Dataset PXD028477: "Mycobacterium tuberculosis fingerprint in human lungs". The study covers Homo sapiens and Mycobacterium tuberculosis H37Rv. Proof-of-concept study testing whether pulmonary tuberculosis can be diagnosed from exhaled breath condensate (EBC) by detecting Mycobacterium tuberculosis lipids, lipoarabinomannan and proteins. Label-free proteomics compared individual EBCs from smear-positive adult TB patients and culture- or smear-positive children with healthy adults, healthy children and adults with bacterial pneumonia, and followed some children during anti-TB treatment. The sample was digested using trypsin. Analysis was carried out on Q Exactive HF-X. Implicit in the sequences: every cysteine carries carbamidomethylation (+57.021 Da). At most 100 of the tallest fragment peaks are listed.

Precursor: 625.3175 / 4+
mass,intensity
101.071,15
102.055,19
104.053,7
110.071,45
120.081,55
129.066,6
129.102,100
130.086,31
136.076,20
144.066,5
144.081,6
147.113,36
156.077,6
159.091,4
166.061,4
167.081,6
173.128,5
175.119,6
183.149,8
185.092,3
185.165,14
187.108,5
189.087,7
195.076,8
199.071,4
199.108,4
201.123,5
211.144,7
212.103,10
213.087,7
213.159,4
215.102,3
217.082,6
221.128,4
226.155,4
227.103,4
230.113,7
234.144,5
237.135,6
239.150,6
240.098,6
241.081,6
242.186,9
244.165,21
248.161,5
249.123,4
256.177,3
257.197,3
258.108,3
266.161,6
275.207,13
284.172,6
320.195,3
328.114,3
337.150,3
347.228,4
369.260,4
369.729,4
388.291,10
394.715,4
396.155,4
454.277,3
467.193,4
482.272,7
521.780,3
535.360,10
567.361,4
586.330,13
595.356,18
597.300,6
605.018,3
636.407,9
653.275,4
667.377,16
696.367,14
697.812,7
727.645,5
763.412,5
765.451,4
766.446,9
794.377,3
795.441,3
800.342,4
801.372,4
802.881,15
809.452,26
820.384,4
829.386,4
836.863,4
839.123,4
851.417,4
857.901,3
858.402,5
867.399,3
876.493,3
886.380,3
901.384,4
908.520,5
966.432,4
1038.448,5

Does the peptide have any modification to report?
No modifications to list.

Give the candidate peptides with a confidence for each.
TPKSPVGVQPILNEHTFCAGMSK
Assignment confidence: 99%

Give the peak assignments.
147.113 -> y1 | 234.144 -> y2 | 653.275 -> y6 | 800.342 -> y7 | 901.384 -> y8 | 1038.448 -> y9 | 697.812 -> y12(2+) | 802.881 -> y14(2+) | 199.108 -> b2 | 667.377 -> b7 | 766.446 -> b8 | 129.102 -> y1-H2O | 130.086 -> y1-NH3 | 857.901 -> y15-H2O(2+) | 858.402 -> y15-NH3(2+) | 876.493 -> b9-H2O | 101.071 -> Imm-Q | 102.055 -> Imm-E | 104.053 -> Imm-M | 110.071 -> Imm-H | 120.081 -> Imm-F

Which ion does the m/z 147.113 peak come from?
m/z 147.113 = y1; the last residue (K), charge 1+.

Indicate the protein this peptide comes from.
Haptoglobin (HP, P00738, Homo sapiens), residues 323 to 345.

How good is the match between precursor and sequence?
The deviation from the calculated m/z of 625.3187 is -1.9 ppm.